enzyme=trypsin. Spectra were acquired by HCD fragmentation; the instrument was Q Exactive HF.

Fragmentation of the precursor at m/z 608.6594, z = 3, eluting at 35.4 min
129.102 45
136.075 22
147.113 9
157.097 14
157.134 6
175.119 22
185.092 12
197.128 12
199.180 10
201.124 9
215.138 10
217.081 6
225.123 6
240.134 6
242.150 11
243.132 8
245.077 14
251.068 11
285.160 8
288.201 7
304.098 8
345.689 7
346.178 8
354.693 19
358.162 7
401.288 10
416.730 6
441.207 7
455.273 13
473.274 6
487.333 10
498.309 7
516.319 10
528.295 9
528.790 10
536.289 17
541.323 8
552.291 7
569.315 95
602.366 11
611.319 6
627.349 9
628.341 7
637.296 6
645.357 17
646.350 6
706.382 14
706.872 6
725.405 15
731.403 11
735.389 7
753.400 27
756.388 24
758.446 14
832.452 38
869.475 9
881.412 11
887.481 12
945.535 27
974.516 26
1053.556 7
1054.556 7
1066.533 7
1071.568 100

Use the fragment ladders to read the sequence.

The precursor ion at m/z 608.6594 carries charge 3+, so its neutral mass is 1822.956 Da.

The y-ion series, read from the C-terminus, with a start of 19.018 (water plus a proton):
y1 175.119: +156.101 = R
y2 288.201: +113.082 = L/I
y3 401.288: +113.087 = L/I
y4 516.319: +115.031 = D
y5 645.357: +129.038 = E
y6 758.446: +113.089 = L/I
y7 887.481: +129.035 = E
y8 974.516: +87.035 = S
y9 1071.568: +97.052 = P
Delta mass, final y ion to intact peptide (MH+): 752.40 = an unassigned stretch

The b-ion series, read from the N-terminus, with a start of 1.007 (one proton):
b ion 455.273: +454.266 = an unassigned stretch
b ion 569.315: +114.042 = N
b ion 753.400: +184.085 = a gap that could be P + S
b ion 1066.533: +313.133 = an unassigned stretch

These singly charged ions give only part of the sequence: <454.266>N<184.085>PSELEDLLR. L = Leu or Ile.

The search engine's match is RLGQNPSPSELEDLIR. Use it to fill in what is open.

Gap 454.266 -> RLGQ (454.265)
Gap 184.085 -> PS (184.085)
Peptide mass: 1822.954 Da (calculated).

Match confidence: secure
Peak annotations:
157.10,internal-PS-CO
175.12,y1
185.09,internal-PS
215.14,internal-EL-CO
217.08,internal-SE
225.12,internal-EL-H2O
243.13,internal-EL
245.08,internal-ED
285.16,b5++
288.20,y2
358.16,internal-LED
401.29,y3
416.73,b8-H2O++
455.27,b4
498.31,y4-H2O
516.32,y4
536.29,y9++
541.32,a5
552.29,b5-NH3
569.32,b5
627.35,y5-H2O
645.36,y5
725.41,a7
735.39,b7-H2O
753.40,b7
758.45,y6
832.45,b8-H2O
869.48,y7-H2O
887.48,y7
974.52,y8
1053.56,y9-H2O
1054.56,y9-H2O isotope
1066.53,b10
1071.57,y9